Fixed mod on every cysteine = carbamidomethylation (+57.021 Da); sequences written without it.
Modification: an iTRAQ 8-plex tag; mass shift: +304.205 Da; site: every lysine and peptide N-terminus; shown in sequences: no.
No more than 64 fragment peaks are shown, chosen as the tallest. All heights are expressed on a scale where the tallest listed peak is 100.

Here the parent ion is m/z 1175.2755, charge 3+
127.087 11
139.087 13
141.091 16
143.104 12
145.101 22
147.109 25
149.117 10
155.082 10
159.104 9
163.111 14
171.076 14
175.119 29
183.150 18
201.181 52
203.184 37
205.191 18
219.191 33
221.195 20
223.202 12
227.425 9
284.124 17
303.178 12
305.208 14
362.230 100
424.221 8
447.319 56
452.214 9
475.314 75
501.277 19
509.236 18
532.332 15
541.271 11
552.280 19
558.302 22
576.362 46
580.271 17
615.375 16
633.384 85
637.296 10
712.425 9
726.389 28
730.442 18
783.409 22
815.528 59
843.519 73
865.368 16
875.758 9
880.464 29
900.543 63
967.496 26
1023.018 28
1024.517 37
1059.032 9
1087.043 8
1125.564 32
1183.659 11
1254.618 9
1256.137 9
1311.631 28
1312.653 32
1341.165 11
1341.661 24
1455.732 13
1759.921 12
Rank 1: no peptide assigned
Neutral mass: 3522.805 Da

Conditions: Sampled organism(s): Capra hircus. Conditions of this sample: strain: Anhui white goat; material: ovary; itraq mix: prepubertal and pubertal ovaries. The digestion used trypsin. Analysis was carried out on Q Exactive HF.